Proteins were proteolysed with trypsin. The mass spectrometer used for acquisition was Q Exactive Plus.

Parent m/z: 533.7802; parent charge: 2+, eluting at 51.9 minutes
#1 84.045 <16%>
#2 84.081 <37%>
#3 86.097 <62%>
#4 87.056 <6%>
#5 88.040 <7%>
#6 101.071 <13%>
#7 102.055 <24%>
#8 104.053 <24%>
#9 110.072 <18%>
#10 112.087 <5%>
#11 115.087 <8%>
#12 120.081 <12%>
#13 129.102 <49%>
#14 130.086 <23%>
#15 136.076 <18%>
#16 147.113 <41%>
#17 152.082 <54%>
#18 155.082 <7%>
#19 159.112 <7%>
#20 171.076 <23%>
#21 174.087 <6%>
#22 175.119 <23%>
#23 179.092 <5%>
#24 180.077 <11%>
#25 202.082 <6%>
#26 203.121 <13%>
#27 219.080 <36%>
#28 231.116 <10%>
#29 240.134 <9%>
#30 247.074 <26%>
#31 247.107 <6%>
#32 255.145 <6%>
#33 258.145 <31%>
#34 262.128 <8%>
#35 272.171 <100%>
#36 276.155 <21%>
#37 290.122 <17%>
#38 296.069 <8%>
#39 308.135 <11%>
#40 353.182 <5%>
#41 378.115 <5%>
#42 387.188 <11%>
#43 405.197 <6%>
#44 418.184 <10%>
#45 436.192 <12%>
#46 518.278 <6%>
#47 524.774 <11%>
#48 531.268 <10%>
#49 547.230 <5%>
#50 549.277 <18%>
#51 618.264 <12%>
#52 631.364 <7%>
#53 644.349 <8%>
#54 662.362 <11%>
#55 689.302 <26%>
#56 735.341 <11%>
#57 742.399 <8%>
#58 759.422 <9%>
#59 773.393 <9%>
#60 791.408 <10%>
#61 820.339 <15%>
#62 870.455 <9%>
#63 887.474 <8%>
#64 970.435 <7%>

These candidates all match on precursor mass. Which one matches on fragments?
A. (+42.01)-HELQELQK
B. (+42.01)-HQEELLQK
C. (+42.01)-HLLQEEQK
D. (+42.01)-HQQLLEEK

D

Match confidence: very likely, 90%
Peaks accounted for: 147.113 y1, 276.155 y2, 405.197 y3, 518.278 y4, 631.364 y5, 759.422 y6, 887.474 y7, 180.077 b1, 308.135 b2, 436.192 b3, 549.277 b4, 662.362 b5, 791.408 b6, 129.102 y1-H2O, 130.086 y1-NH3, 258.145 y2-H2O, 387.188 y3-H2O, 742.399 y6-NH3, 870.455 y7-NH3, 290.122 b2-H2O, 418.184 b3-H2O, 531.268 b4-H2O, 644.349 b5-H2O, 773.393 b6-H2O, 152.082 a1, 524.774 p-H2O++, 84.045 Imm-E-H2O, 84.081 Imm-K-NH3, 86.097 Imm-L/I, 101.071 Imm-Q, 102.055 Imm-E, 110.072 Imm-H